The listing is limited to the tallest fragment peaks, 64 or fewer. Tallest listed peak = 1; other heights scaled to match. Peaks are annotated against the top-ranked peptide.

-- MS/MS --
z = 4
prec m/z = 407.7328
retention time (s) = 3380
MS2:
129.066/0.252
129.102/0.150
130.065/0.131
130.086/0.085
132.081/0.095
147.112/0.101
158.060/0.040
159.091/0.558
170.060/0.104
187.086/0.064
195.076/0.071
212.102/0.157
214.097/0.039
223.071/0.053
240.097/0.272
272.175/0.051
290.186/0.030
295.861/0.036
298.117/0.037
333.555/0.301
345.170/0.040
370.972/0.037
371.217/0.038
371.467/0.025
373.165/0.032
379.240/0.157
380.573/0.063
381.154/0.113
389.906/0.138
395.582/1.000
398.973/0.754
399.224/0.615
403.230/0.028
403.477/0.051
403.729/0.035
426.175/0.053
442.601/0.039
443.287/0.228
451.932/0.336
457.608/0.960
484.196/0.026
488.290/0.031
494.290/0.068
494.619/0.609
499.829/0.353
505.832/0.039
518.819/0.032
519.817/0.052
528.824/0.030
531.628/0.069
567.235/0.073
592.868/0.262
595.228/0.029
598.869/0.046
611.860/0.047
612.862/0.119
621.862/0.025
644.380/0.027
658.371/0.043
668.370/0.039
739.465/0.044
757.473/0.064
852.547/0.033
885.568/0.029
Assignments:
* 147.11 = y1 +K
* 488.29 = y4 +PLM
* 757.47 = y6 +LR
* 379.24 = y6++
* 885.57 = y7 +K
* 443.29 = y7++
* 295.86 = y7+++
* 499.83 = y8++ +L
* 333.56 = y8+++
* 592.87 = y9++ +W
* 395.58 = y9+++
* 457.61 = y10+++ +W
* 129.10 = y1-H2O
* 130.09 = y1-NH3
* 240.10 = b2-H2O
* 426.18 = b3-H2O
* 403.23 = prec-H2O++++
* 403.48 = prec-NH3++++
* 345.17 = internal WW-CO
* 373.17 = internal WW
* 159.09 = imm W
* 403.73 = prec-NH3++++ M+1
Candidates, best first:
1. EQWWLKLRPLMK	very high
Mods: none
Precursor mass error: -2.9 ppm
Matched intensity: 50%
Protein's organism: Homo sapiens
Measured neutral mass: 1626.902 Da

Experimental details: Sampled organism(s): Homo sapiens. The protein sample was treated with trypsin for digestion. Frag. method: HCD.